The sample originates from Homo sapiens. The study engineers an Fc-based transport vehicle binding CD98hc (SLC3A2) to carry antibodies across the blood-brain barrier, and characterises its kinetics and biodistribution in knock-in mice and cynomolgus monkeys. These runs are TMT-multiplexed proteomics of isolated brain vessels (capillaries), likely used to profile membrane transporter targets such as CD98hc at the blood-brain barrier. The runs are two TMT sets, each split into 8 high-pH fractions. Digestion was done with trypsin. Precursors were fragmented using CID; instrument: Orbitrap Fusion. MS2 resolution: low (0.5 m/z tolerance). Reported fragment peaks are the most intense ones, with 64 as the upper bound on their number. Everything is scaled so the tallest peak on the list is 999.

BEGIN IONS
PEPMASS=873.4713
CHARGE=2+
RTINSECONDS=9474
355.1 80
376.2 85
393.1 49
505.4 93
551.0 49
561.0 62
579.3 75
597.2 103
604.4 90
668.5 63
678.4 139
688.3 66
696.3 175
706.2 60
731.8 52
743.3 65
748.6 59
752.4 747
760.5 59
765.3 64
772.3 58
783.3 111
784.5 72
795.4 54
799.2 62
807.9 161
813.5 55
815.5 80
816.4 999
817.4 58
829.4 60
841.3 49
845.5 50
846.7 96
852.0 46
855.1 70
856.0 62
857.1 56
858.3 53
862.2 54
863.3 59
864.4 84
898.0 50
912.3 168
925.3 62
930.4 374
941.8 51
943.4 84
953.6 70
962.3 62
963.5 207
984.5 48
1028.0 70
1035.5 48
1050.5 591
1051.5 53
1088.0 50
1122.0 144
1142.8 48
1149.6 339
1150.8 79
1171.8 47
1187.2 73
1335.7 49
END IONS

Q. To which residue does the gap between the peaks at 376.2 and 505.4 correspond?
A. The two peaks differ by 129.2; this matches glutamate (E), residue mass 129.0.

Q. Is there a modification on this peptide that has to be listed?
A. Yes, it has a TMT 6/10/11-plex tag on K13.

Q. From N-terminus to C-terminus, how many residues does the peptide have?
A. 13 residues long.

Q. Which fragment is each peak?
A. y(1) = 376.2 | b(4)-H2O = 393.1 | y(2) = 505.4 | b(5)-H2O = 579.3 | b(5) = 597.2 | y(3) = 604.4 | b(6)-H2O = 678.4 | b(6) = 696.3 | y(11)^2 = 752.4 | b(7)-H2O = 765.3 | b(7) = 783.3 | b(7) isotope = 784.5 | y(5) = 816.4 | y(5) isotope = 817.4 | precursor-H2O^2 = 864.4 | b(8)-H2O = 912.3 | b(8) = 930.4 | y(6) = 963.5 | y(7) = 1050.5 | y(7) isotope = 1051.5 | y(8) = 1149.6 | y(9) = 1335.7

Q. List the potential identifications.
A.
1) ELPAWVSFPDVEK[+229.1629] (confidence 99%)

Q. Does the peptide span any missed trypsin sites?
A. It has none.

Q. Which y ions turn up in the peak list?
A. y1, y2, y3, y5, y6, y7, y8, y9 and y11.